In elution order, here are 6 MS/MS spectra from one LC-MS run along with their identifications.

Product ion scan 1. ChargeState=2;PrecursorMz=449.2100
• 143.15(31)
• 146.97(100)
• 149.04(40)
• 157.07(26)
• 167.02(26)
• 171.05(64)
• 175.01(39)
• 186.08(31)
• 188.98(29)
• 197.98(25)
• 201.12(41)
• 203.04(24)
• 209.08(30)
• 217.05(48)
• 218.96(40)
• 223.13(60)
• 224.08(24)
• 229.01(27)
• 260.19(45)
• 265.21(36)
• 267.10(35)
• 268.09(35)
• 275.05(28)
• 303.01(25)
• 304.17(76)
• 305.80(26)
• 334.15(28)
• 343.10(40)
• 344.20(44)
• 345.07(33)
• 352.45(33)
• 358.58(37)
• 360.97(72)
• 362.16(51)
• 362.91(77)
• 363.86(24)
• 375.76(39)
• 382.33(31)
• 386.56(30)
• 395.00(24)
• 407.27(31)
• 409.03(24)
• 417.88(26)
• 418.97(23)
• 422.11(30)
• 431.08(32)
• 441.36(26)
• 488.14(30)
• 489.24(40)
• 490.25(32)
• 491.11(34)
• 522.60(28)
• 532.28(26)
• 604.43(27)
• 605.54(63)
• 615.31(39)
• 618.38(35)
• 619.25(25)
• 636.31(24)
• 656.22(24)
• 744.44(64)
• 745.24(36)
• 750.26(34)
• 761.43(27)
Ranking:
1) M[Oxidation]NNDFLK 90%
PTMs: oxidation on M1
Chemical formula: C38H60N10O13S
Calculated mass: 896.4062 Da
Matched intensity: 11%
Protein: Poly(3-hydroxyalkanoate) polymerase subunit PhaE (phaE, D6GU10)
Protein's organism: Filifactor alocis
Observed mass: 896.405 Da
Peak assignments: y1 at 146.97; y2 at 260.19; y3 at 407.27; b4 at 491.11; y5 at 636.31; y6 at 750.26

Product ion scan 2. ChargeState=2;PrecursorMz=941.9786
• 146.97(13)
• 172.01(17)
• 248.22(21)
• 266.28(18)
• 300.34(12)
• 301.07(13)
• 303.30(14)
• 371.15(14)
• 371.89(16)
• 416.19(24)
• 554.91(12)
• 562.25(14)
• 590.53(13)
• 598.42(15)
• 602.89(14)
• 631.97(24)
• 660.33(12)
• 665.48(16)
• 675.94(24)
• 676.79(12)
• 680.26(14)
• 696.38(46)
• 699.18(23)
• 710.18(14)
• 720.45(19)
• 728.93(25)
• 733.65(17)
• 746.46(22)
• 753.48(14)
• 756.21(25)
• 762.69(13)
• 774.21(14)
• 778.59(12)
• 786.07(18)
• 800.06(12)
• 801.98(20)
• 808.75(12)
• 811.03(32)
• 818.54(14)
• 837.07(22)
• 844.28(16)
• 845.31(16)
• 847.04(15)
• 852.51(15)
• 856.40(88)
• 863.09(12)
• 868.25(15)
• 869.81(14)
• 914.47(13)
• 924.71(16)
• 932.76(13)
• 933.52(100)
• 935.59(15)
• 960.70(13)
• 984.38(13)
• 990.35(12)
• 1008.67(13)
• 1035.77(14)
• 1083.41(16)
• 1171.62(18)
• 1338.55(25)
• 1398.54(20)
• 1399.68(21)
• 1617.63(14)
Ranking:
1) NGEAINNGEKPVDELGVK 99%
PTMs: none
Chemical formula: C79H131N23O30
Calculated mass: 1881.9432 Da
Matched intensity: 21%
Protein: ABC transporter, substrate-binding protein, family 5 (HMPREF0389_00804, D6GQ29)
Protein's organism: Filifactor alocis
Observed mass: 1881.943 Da
Peak assignments: y1 at 146.97; b2 at 172.01; b3 at 301.07; y4 at 416.19; y6 at 660.33; y8 at 856.40; parent-H2O++ at 932.76; y9 at 984.38; b13 at 1338.55; y13 at 1398.54; y13 13C at 1399.68

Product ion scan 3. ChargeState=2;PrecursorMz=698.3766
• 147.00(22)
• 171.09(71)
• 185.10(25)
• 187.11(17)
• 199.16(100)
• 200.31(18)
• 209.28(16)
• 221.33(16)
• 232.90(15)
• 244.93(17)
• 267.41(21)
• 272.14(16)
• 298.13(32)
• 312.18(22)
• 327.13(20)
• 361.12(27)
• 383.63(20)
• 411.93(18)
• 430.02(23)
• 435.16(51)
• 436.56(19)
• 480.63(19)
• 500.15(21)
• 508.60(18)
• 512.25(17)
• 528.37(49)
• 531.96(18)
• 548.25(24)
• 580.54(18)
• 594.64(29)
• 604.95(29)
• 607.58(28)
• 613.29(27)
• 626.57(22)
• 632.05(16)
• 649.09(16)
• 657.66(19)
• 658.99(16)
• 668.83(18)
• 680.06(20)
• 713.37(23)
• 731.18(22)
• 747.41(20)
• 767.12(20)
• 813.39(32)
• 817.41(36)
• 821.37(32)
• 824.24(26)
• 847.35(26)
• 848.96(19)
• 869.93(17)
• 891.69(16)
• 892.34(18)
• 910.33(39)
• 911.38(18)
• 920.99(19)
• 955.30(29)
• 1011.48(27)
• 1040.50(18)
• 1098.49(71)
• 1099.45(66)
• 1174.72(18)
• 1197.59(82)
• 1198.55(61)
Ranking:
1) VVVSTYQAISGSGK 99%
PTMs: none
Chemical formula: C61H102N16O21
Calculated mass: 1394.7405 Da
Matched intensity: 36%
Protein: Aspartate-semialdehyde dehydrogenase (asd, D6GSA1)
Protein's organism: Filifactor alocis
Observed mass: 1394.739 Da
Peak assignments: y1 at 147.00; a2 at 171.09; y2-NH3 at 187.11; b2 at 199.16; b3 at 298.13; y5 at 435.16; y6 at 548.25; y8 at 747.41; y9 at 910.33; y9 13C at 911.38; y10 at 1011.48; y11 at 1098.49; y12 at 1197.59; y12 13C at 1198.55

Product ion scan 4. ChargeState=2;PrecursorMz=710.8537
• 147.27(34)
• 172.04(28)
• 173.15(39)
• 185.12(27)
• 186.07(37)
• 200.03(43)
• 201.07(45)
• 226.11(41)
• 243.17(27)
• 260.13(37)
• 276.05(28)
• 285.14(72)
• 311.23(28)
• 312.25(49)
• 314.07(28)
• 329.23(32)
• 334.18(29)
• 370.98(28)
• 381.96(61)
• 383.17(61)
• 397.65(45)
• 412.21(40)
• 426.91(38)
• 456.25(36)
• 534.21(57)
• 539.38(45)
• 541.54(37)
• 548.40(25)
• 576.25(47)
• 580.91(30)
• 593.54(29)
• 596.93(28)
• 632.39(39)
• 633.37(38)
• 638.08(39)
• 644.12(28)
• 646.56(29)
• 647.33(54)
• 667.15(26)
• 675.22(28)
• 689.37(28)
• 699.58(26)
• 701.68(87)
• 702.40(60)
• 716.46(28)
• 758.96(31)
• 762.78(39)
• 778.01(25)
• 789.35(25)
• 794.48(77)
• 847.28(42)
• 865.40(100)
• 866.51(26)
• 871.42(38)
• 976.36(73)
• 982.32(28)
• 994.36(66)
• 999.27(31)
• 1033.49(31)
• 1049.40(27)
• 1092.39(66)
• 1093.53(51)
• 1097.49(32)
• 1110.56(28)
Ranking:
1) QAEVQAFLEEEK 99%
PTMs: none
Chemical formula: C62H97N15O23
Calculated mass: 1419.6882 Da
Matched intensity: 28%
Protein: Uncharacterized protein (HMPREF0389_01300, D6GT62)
Protein's organism: Filifactor alocis
Observed mass: 1419.693 Da
Peak assignments: a2 at 172.04; b2 at 200.03; y2 at 276.05; b3-H2O at 311.23; b3 at 329.23; y6++ at 397.65; y4 at 534.21; y5 at 647.33; parent-H2O++ at 701.68; y6 at 794.48; y7 at 865.40; y7 13C at 866.51; y9 at 1092.39; y9 13C at 1093.53

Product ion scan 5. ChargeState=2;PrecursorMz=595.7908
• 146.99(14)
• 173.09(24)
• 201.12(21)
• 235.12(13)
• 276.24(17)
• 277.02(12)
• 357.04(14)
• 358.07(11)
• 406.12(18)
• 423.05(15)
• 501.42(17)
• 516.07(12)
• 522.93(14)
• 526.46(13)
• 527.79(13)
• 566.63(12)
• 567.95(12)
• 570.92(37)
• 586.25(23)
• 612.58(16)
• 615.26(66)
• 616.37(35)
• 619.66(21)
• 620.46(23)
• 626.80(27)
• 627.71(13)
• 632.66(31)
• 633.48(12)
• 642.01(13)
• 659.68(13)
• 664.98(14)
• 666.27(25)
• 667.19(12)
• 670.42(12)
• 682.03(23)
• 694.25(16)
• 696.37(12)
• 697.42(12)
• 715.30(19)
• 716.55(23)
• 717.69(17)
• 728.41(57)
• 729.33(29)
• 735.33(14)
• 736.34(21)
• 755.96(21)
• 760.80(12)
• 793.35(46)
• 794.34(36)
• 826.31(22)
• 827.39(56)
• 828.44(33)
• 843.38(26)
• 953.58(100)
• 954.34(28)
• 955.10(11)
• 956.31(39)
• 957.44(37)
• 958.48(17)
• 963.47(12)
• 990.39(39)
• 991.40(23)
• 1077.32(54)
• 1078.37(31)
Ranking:
1) LSFQEYFEK 99%
PTMs: none
Chemical formula: C57H79N11O17
Calculated mass: 1189.5655 Da
Matched intensity: 23%
Protein: Phosphoribosylamine--glycine ligase (purD, D6GSD6)
Protein's organism: Filifactor alocis
Observed mass: 1189.567 Da
Peak assignments: y1 at 146.99; a2 at 173.09; b2 at 201.12; y2 at 276.24; y3-NH3 at 406.12; y3 at 423.05; y4 at 586.25; y5 at 715.30; y6-NH3 at 826.31; y6 at 843.38; y7 at 990.39; y7 13C at 991.40; y8 at 1077.32; y8 13C at 1078.37

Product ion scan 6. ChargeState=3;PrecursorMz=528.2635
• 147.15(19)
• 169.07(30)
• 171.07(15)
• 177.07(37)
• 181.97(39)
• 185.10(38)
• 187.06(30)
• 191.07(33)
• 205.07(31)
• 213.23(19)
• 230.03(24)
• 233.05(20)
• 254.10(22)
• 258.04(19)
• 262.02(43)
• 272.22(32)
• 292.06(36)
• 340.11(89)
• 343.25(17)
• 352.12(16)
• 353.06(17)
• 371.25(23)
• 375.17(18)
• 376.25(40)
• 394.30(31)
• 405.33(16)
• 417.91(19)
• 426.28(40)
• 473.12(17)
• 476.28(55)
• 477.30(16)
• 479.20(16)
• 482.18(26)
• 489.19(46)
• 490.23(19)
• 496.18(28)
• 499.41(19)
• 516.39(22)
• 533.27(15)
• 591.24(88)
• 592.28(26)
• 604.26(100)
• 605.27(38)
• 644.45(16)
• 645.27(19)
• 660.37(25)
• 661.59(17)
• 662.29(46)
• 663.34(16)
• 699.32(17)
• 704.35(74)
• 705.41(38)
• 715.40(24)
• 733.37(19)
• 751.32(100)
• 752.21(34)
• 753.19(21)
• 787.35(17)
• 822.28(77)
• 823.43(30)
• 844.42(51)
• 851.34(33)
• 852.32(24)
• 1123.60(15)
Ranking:
1) YQLGEAVAFDNIDK 99%
PTMs: none
Chemical formula: C71H107N17O24
Calculated mass: 1581.7675 Da
Matched intensity: 39%
Protein: Elongation factor Tu (tuf, E8RK92)
Protein's organism: Filifactor alocis
Observed mass: 1581.769 Da
Peak assignments: y1 at 147.15; y2 at 262.02; b2 at 292.06; y3 at 375.17; y6++ at 376.25; y4 at 489.19; b5 at 591.24; b5 13C at 592.28; y5 at 604.26; y5 13C at 605.27; b6-NH3 at 645.27; b6 at 662.29; b6 13C at 663.34; y6-H2O or a7 at 733.37; y6 at 751.32; y6 13C at 752.21; y7 at 822.28; y7 13C at 823.43

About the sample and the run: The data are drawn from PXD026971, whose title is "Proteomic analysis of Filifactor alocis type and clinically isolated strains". Source organism: Filifactor alocis. The sample: material: cells; medium: fastidious anaerobe agar; time: 3 days; extract: tryptic digest (PreOmics iST). Protease used: trypsin. Note that the data were acquired on Orbitrap Fusion with HCD fragmentation. Expect fragment mass errors of up to 0.5 m/z.